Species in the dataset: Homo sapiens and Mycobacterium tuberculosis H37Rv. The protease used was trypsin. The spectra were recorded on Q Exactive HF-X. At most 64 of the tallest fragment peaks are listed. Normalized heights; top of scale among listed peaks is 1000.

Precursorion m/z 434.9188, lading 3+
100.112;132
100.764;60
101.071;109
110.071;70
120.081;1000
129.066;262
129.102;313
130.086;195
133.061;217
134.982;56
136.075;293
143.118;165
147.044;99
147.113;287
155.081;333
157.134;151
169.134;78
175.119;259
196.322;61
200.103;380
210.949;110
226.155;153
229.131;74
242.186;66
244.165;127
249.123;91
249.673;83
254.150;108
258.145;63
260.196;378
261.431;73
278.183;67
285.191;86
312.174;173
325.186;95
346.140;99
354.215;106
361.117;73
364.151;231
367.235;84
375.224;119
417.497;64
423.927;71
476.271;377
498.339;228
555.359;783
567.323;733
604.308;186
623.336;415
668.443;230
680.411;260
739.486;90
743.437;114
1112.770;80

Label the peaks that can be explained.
{"147.113": "y1 +K", "260.196": "y2 +L", "375.224": "y3 +D", "476.271": "y4 +T", "623.336": "y5 +F", "312.174": "y5++", "226.155": "b2 +KP", "354.215": "b3 +Q", "567.323": "b6 +VGG", "680.411": "b7 +I", "129.102": "y1-H2O", "130.086": "y1-NH3", "242.186": "y2-H2O", "325.186": "internal PQV", "346.140": "internal FTD-H2O", "364.151": "internal FTD", "101.071": "imm Q", "120.081": "imm F"}

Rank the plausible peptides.
KPQVGGIFTDLK (prob. 99%)
Looks chimeric with: AGALGPLIR, charge 2, m/z 434.27; its peaks: b2 129.066, y1 175.119, b3 200.103, y4 498.339, y5 555.359, y6 668.443, y7 739.486